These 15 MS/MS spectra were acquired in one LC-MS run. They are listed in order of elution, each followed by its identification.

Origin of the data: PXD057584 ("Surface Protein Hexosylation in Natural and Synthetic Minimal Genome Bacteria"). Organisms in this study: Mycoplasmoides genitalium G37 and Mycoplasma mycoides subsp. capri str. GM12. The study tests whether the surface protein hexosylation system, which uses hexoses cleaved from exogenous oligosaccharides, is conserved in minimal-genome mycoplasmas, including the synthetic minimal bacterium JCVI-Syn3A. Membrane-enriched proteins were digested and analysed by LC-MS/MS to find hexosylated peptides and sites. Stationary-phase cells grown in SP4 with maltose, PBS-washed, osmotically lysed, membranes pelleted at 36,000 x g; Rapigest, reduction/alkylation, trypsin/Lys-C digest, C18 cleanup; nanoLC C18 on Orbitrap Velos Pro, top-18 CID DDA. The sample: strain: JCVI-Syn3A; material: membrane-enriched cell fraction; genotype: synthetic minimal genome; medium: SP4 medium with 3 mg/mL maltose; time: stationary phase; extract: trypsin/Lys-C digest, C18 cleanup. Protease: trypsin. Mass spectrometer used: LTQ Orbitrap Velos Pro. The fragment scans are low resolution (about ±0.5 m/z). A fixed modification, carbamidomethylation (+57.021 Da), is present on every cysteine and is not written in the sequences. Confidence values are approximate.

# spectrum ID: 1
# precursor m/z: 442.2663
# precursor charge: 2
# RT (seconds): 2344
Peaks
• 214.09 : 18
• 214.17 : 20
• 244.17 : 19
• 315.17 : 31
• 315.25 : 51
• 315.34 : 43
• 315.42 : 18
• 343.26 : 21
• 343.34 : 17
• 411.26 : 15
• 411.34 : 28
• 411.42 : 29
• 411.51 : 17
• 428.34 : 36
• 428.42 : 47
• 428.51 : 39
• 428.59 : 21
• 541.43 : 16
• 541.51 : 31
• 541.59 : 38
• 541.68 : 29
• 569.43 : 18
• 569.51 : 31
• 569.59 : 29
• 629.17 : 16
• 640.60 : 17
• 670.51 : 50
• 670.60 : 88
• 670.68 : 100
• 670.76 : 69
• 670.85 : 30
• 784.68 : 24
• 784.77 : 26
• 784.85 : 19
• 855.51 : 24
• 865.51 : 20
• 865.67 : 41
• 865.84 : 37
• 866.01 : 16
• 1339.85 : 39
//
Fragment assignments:
244.17: y2 +PK
315.25: y3 +A
428.42: y4 +I
569.51: b5
640.60: b6 +A
411.42: y4-NH3
541.43: a5
Leading candidate: LNIDIAPK
Estimated confidence: fairly confident
Other candidates: n/a
Cleavages seen: 3 of 7
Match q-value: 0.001
Observed mass: 882.518 Da

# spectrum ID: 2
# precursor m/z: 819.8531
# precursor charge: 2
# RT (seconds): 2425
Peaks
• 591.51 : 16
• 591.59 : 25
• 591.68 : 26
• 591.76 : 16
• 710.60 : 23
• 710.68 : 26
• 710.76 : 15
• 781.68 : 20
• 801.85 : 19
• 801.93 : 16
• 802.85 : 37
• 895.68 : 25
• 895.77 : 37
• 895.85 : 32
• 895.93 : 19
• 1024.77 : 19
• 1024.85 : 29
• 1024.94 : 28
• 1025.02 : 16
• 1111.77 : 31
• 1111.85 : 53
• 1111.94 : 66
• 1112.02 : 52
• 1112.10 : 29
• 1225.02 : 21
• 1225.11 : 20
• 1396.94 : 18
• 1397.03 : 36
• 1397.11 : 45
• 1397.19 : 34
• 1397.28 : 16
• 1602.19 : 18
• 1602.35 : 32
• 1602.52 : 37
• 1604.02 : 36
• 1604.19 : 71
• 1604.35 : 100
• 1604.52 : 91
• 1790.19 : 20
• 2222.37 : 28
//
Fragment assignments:
710.68: y6
781.68: y7 +A
895.77: y8 +N
1024.85: y9 +E
1111.94: y10 +S
1225.02: y11 +L
1397.03: y13 +GD
Leading candidate: NQGDLSENADYDAAR
Estimated confidence: fairly confident
Other candidates: n/a
Cleavages seen: 7 of 14
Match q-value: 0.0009
Observed mass: 1637.692 Da

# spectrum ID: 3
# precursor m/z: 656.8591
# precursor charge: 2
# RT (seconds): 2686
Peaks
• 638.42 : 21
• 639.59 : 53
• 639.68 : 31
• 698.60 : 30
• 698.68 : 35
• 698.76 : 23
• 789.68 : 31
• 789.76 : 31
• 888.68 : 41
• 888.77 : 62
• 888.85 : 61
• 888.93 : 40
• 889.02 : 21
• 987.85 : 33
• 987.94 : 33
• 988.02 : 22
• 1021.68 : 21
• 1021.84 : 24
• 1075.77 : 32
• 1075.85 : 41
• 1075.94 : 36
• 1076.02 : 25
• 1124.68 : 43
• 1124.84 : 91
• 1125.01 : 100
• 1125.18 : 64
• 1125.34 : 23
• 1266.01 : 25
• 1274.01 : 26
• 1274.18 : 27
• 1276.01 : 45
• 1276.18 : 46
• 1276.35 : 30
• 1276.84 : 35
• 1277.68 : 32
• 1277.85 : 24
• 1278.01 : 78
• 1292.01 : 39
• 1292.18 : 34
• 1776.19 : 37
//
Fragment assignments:
789.76: y7
888.77: y8 +V
987.94: y9 +V
1125.01: y10 +H
Leading candidate: TSHVVIVVSDEK
Estimated confidence: fairly confident
Other candidates: n/a
Cleavages seen: 4 of 11
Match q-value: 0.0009
Observed mass: 1311.704 Da

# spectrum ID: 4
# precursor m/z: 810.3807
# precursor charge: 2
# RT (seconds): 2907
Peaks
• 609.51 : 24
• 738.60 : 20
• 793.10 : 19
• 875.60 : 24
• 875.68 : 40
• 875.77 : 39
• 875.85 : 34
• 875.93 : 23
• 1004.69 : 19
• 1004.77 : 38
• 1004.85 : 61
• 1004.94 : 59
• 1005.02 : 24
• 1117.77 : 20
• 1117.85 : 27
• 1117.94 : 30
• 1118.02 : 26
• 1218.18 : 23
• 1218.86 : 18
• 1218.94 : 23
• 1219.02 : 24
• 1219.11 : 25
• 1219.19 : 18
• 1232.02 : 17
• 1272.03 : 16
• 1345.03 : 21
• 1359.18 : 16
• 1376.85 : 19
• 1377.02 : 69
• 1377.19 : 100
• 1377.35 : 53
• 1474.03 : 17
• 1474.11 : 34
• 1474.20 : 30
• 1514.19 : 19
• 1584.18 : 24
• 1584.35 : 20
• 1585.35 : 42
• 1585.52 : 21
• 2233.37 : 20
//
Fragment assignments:
609.51: y5
738.60: y6 +E
875.68: y7 +H
1004.85: y8 +E
1117.94: y9 +L
1219.02: y10 +T
1377.02: y12 +SA
1345.03: b12
1474.11: b13 +E
1272.03: y11-H2O
Leading candidate: NESATLEHEGYLEK
Estimated confidence: fairly confident
Other candidates: n/a
Cleavages seen: 9 of 13
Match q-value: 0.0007
Observed mass: 1618.747 Da

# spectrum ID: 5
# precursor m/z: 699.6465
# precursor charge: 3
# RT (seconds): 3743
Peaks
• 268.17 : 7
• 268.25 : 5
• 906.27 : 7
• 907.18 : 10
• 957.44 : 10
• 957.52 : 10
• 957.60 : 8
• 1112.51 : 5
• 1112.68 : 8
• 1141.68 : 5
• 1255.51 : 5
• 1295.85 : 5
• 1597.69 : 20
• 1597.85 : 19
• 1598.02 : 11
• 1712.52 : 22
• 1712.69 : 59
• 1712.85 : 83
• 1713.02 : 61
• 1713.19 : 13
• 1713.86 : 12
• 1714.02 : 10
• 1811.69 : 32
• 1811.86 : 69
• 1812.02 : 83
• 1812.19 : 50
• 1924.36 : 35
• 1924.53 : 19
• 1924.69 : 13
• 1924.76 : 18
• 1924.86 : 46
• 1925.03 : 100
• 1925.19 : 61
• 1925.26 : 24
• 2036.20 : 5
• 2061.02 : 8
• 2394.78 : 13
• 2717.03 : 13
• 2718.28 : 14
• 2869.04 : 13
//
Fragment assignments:
957.52: y8
1597.69: y14
1712.85: y15 +D
1812.02: y16 +V
906.27: y16^2+
1925.03: y17 +I
1255.51: b12
268.17: b3-H2O
1112.68: a11
Leading candidate: ATIVDGSMHEVDSNEMAYK
Estimated confidence: fairly confident
Other candidates: n/a
Cleavages seen: 6 of 18
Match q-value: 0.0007
Observed mass: 2095.918 Da

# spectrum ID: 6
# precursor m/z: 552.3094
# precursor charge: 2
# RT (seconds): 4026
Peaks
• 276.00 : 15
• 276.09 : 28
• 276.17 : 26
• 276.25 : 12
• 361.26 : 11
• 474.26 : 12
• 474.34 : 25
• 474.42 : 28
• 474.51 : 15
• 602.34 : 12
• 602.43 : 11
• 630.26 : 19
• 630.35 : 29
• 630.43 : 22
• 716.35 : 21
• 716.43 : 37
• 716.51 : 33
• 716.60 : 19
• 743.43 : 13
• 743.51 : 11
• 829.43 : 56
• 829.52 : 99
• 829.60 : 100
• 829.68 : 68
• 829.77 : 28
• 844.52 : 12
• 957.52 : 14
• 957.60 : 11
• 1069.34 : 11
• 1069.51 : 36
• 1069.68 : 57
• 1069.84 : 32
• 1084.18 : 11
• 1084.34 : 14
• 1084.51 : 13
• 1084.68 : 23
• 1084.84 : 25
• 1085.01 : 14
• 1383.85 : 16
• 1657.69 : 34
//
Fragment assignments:
361.26: y3 +ITK
474.42: y4 +I
829.60: y7 +QNI
630.35: b5
743.43: b6 +I
957.52: b8 +IT
602.34: a5
Leading candidate: [Gln->pyro-Glu]-QYQNIIITK
Estimated confidence: fairly confident
Other candidates: n/a
Cleavages seen: 4 of 8
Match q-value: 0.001
Observed mass: 1102.604 Da

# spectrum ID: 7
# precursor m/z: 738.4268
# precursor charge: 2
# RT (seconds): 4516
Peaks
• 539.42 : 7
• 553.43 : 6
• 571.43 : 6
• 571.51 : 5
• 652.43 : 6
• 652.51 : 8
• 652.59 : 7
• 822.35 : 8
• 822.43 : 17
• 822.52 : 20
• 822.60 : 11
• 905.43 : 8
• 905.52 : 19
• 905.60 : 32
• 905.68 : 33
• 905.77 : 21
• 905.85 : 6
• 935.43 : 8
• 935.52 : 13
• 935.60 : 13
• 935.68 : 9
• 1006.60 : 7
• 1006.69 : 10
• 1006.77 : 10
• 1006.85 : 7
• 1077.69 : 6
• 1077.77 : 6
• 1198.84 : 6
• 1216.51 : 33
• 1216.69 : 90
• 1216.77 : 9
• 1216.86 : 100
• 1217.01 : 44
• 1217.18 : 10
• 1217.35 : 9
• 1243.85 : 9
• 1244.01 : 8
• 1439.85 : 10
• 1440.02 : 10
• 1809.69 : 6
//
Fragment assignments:
905.68: y9
1006.77: y10 +T
1077.69: y11 +A
539.42: y11^2+
571.43: b6
1216.86: b13
1243.85: y13-H2O
553.43: b6-H2O
1198.84: b13-H2O
Leading candidate: TLLAATPGASVYAIK
Estimated confidence: fairly confident
Other candidates: n/a
Cleavages seen: 4 of 14
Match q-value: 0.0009
Observed mass: 1474.839 Da

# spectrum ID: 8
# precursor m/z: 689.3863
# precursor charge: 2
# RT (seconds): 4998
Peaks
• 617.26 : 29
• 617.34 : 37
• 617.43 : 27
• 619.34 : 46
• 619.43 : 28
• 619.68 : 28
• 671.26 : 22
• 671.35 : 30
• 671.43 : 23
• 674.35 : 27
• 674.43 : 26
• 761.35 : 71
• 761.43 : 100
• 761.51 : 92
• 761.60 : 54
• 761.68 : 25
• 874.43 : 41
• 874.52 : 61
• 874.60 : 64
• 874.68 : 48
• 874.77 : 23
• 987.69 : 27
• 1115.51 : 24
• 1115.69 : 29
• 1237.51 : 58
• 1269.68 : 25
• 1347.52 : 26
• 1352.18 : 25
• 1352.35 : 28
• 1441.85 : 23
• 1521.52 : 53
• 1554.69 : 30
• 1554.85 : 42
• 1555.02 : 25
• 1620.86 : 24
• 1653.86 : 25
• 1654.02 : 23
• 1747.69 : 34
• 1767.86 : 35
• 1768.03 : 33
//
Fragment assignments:
674.35: y6
761.43: y7 +S
874.60: y8 +L
987.69: y9 +L
1115.69: y10 +Q
617.34: b5
Leading candidate: FDQLLSETLIAK
Estimated confidence: fairly confident
Other candidates: n/a
Cleavages seen: 5 of 11
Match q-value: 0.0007
Observed mass: 1376.758 Da

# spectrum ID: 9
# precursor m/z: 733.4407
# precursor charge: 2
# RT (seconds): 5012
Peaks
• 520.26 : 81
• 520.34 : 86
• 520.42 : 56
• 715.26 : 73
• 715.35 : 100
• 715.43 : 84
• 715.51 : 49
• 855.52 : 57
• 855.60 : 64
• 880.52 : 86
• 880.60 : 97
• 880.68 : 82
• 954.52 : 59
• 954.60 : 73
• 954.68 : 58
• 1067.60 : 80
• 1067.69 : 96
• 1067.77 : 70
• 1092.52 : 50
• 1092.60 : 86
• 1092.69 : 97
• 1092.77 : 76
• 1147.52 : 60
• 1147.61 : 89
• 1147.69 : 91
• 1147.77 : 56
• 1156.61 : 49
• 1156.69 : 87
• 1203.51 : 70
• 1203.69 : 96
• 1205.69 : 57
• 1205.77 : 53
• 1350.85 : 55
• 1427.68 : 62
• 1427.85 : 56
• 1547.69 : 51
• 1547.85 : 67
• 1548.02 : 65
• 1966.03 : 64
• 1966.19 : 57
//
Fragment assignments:
855.60: y7
954.60: y8 +V
1067.69: y9 +L
1350.85: y12 +IAV
880.60: b8
1092.69: b10 +PD
1205.69: b11 +I
Leading candidate: DIAVLVLRPDINK
Estimated confidence: fairly confident
Other candidates: n/a
Cleavages seen: 7 of 12
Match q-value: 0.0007
Observed mass: 1464.867 Da

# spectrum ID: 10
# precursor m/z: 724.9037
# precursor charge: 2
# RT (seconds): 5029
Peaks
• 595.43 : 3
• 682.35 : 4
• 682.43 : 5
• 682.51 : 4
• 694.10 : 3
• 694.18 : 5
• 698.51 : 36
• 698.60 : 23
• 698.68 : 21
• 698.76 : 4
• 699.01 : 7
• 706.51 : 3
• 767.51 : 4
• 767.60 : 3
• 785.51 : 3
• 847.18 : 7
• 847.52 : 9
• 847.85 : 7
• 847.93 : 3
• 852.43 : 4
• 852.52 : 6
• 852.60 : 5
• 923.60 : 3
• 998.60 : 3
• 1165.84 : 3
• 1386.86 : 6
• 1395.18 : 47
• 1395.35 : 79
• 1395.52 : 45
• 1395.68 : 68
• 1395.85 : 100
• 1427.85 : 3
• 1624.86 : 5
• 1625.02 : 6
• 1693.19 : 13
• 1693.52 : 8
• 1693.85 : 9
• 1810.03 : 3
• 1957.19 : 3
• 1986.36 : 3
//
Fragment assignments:
595.43: y5
682.43: y6 +S
852.52: y8 +GI
923.60: y9 +A
1165.84: y11 +EL
767.51: b8
Leading candidate: AVIELAGISDVYAK
Estimated confidence: fairly confident
Other candidates: n/a
Cleavages seen: 5 of 13
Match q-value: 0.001
Observed mass: 1447.793 Da

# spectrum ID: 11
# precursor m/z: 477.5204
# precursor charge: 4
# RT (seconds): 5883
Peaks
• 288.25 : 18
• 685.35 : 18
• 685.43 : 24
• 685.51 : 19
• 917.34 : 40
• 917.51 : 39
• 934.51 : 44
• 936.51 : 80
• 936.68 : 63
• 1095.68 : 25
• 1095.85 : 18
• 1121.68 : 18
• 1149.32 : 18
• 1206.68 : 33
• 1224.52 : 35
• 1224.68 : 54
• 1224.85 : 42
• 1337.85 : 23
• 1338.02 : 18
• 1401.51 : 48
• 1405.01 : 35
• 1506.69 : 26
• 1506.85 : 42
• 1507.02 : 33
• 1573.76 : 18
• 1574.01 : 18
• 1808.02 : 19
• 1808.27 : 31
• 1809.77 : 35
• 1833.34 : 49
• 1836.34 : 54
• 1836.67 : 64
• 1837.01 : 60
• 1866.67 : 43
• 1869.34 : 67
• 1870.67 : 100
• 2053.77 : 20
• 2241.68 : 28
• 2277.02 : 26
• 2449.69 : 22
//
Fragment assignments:
288.25: y2 +LR
1095.68: y9
1224.68: y10 +E
1337.85: y11 +I
1808.27: y15
1506.85: b13
Leading candidate: VKDINIEDHLIDTILR
Estimated confidence: fairly confident
Other candidates: n/a
Cleavages seen: 6 of 15
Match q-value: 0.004
Observed mass: 1906.052 Da

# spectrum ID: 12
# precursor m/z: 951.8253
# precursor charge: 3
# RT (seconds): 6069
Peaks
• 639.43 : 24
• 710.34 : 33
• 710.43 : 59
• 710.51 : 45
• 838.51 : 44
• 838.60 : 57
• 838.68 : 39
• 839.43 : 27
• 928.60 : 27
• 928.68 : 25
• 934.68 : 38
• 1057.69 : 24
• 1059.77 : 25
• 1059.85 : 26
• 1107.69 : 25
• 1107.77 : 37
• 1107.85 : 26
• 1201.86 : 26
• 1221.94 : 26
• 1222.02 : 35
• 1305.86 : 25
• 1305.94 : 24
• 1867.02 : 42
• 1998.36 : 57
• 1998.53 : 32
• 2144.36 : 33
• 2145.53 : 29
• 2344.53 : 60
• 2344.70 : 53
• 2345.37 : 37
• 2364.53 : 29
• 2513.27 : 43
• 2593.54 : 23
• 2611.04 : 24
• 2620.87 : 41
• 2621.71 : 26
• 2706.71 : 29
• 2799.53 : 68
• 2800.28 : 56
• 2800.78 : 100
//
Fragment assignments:
639.43: y5
710.43: y6 +A
838.60: y7 +Q
1107.77: y10 +GVI
1222.02: y11 +N
1059.85: b10
2144.36: b21
2344.53: b23 +AE
934.68: y8-NH3
928.60: b9-H2O
2145.53: b21 isotope
Leading candidate: SAPHEVLLVIDATTGQNGVIQAEEFSK
Estimated confidence: fairly confident
Other candidates: n/a
Cleavages seen: 7 of 26
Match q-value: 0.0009
Observed mass: 2852.454 Da

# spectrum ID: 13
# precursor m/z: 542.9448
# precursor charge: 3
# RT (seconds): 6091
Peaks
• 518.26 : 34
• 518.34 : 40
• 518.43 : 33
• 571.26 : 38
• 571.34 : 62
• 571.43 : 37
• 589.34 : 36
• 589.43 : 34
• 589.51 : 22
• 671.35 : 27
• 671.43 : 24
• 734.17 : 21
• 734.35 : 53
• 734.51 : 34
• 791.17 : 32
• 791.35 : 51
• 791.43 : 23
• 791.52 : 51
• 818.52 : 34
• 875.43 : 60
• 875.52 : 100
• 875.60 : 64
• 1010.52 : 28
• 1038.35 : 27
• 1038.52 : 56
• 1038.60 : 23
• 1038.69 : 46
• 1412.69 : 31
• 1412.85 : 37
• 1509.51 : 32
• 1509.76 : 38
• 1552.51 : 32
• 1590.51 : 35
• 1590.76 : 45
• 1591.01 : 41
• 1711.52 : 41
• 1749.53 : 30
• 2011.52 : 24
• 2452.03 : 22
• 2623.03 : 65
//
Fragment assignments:
518.34: y4
589.34: y5 +A
671.35: b6
818.52: b7 +F
875.52: b8 +G
1038.52: b9 +Y
791.43: y7-H2O
1010.52: a9
Leading candidate: VPLTEMFGYATELR
Estimated confidence: fairly confident
Other candidates: n/a
Cleavages seen: 5 of 13
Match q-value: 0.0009
Observed mass: 1625.813 Da

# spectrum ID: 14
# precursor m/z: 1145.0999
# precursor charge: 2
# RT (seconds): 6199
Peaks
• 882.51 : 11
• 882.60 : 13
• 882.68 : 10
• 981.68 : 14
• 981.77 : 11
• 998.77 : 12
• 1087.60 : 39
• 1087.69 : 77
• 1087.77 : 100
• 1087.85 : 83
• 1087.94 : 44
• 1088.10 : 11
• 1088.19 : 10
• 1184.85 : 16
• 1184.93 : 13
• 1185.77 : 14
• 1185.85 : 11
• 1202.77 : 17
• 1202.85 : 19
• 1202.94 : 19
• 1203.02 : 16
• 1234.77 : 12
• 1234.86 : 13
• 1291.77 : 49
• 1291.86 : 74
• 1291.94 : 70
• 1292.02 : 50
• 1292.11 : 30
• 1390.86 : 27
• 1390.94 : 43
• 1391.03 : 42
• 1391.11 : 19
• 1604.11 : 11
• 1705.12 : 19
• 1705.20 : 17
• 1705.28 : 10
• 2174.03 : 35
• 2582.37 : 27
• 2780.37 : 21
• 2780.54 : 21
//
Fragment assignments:
1087.77: y10
1234.86: y11 +F
1291.86: y12 +G
1390.94: y13 +V
1604.11: y15 +NV
1705.12: y16 +T
998.77: b10
1202.85: b12 +GF
882.60: b9-NH3
981.68: b10-NH3
1184.85: b12-H2O
Leading candidate: NSNVGITNVVGFPLGACLTEVK
Estimated confidence: fairly confident
Other candidates: n/a
Cleavages seen: 6 of 21
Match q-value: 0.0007
Observed mass: 2288.185 Da

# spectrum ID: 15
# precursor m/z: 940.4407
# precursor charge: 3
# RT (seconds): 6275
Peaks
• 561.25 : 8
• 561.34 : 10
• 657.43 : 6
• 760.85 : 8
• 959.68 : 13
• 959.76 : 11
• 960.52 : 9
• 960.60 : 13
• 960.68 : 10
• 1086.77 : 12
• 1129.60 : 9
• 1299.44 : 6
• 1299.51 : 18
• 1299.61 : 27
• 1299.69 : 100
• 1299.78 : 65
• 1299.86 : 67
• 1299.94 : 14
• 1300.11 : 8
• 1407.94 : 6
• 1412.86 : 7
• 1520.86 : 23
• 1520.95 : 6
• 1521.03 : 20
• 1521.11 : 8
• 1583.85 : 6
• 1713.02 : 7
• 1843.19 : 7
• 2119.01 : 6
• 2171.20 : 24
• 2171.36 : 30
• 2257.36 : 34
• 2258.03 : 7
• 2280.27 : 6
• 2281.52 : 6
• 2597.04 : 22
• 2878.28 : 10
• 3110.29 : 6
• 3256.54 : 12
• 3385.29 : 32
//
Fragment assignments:
657.43: y7
1299.69: y12
1412.86: y13 +I
1583.85: y15 +GN
1713.02: y16 +E
2171.36: y20
2258.03: y21 +S
1129.60: y21^2+
1407.94: b13
1520.86: b14 +I
760.85: b14^2+
Leading candidate: EFADVSPTIFEGNIPDEWDGLDAGPK
Estimated confidence: fairly confident
Other candidates: n/a
Cleavages seen: 7 of 25
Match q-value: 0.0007
Observed mass: 2818.300 Da